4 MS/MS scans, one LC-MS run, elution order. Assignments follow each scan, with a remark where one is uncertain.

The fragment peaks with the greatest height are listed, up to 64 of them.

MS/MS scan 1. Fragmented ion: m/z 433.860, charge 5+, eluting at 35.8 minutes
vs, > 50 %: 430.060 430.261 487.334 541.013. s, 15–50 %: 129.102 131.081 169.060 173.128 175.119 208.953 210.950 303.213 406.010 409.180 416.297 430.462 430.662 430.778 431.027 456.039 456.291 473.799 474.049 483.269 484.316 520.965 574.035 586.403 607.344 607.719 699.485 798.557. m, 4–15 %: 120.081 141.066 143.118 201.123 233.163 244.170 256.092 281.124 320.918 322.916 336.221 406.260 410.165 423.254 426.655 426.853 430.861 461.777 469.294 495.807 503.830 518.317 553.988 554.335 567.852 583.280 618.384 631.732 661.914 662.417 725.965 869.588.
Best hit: Q[+0.9840]GSATVGLKSKTHAVLVALKR (90%); QGSATVGLKSKTHAVLVALKR at M+1 (10%)
Elemental formula: C95H169N29O28
Matched intensity: 52%
What each peak is for the leading candidate: 169.060 b2-H2O | 173.128 internal TV-CO | 175.119 y1 | 201.123 internal TV | 244.170 y4²⁺ | 256.092 b3-H2O | 303.213 y2 | 336.221 y9³⁺ | 416.297 y3 | 430.261 precursor-H2O⁵⁺ | 430.462 precursor-H2O⁵⁺ isotope | 430.662 precursor-H2O⁵⁺ 2nd isotope | 430.861 precursor-H2O⁵⁺ 3rd isotope | 484.316 y13³⁺ | 487.334 y4 | 503.830 y9²⁺ | 541.013 y15³⁺ | 574.035 y16³⁺ | 586.403 y5 | 607.719 y17³⁺ | 661.914 y12²⁺ | 662.417 y12²⁺ isotope | 699.485 y6 | 725.965 y13²⁺ | 798.557 y7 | 869.588 y8

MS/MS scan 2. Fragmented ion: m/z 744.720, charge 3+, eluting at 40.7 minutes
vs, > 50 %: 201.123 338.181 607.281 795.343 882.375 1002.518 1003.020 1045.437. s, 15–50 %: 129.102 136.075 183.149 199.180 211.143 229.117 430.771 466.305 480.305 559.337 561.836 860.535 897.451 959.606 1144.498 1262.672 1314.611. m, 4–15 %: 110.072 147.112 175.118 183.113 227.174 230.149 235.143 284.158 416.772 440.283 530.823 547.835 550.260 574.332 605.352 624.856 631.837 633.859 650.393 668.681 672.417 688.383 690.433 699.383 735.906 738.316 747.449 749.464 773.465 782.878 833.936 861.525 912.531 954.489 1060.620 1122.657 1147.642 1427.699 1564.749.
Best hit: VEPITKHIGLVYSGMGPDYR (99%)
Elemental formula: C101H158N26O29S
Matched intensity: 64%
What each peak is: 110.072 imm H | 136.075 imm Y | 175.118 y1 | 183.149 internal PI-CO | 201.123 a2 | 211.143 internal PI | 229.117 b2 | 230.149 internal TK | 338.181 y2 | 440.283 internal PITK | 550.260 y4 | 607.281 y5 | 668.681 y18³⁺ | 738.316 y6 | 782.878 y14²⁺ | 795.343 y7 | 882.375 y8 | 897.451 y16²⁺ | 1002.518 y18²⁺ | 1003.020 y18²⁺ isotope | 1045.437 y9 | 1144.498 y10 | 1314.611 y12 | 1427.699 y13 | 1564.749 y14

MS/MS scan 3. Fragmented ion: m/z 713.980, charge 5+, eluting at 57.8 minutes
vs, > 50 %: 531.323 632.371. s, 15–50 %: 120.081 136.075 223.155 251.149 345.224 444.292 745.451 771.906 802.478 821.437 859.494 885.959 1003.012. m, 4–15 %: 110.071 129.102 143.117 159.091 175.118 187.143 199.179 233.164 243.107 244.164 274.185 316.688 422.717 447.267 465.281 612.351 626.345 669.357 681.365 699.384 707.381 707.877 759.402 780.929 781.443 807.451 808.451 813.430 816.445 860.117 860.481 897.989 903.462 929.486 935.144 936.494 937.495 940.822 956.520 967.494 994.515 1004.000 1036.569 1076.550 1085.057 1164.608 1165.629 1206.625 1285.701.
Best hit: HITIFSPEGRLYQVEYAFKAINQGGLTSVAVR at M+1 (45%); HITIFSPEGRLYQVEYAFKAIN[+0.9840]QGGLTSVAVR (25%); HITIFSPEGRLYQVEYAFKAINQ[+0.9840]GGLTSVAVR (20%)
What each peak is for the leading candidate: 110.071 imm H | 120.081 imm F | 136.075 imm Y | 175.118 y1 | 223.155 a2 | 243.107 internal NQ | 251.149 b2 | 274.185 y2 | 316.688 y6²⁺ | 345.224 y3 | 444.292 y4 | 447.267 b4-H2O | 465.281 b4 | 531.323 y5 | 612.351 b5 | 626.345 b11²⁺ | 632.371 y6 | 681.365 b6-H2O | 699.384 b6 | 707.877 b12²⁺ | 745.451 y7 | 771.906 b13²⁺ | 802.478 y8 | 807.451 y16-H2O²⁺ | 821.437 b14²⁺ | 859.494 y9 | 860.117 b22³⁺ | 885.959 b15²⁺ | 897.989 y17²⁺ | 940.822 b25³⁺ | 967.494 b16²⁺ | 1003.012 b17²⁺ | 1076.550 b18²⁺ | 1285.701 y13

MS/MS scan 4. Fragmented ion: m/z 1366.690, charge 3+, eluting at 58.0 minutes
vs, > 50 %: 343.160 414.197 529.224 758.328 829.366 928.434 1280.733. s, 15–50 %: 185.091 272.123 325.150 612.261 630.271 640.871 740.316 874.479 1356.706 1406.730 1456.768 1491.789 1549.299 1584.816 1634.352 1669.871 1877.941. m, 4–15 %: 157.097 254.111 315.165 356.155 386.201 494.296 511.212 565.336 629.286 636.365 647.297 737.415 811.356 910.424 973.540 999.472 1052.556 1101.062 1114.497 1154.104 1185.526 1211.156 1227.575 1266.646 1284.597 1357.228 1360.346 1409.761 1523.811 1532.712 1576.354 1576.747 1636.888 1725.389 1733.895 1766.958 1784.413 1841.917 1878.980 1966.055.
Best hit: [+42.0106]-SGSAADTQAVADAVTYQLGFHSIELNEPPLVHTAASLFK (99%)
Elemental formula: C183H281N47O60
Matched intensity: 30%
What each peak is: 494.296 y4 | 565.336 y5 | 636.365 y6 | 640.871 y12²⁺ | 737.415 y7 | 874.479 y8 | 973.540 y9 | 1154.104 y21²⁺ | 1280.733 y12 | 1406.730 y25²⁺ | 1409.761 y13 | 1491.789 y27²⁺ | 1523.811 y14 | 1549.299 y28²⁺ | 1584.816 y29²⁺ | 1634.352 y30²⁺ | 1636.888 y15 | 1669.871 y31²⁺ | 1725.389 y32-NH3²⁺ | 1733.895 y32²⁺ | 1784.413 y33²⁺ | 1841.917 y34²⁺ | 1966.055 y18

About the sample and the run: Organism of origin: Homo sapiens. The sample was digested using trypsin. Fragmented using HCD.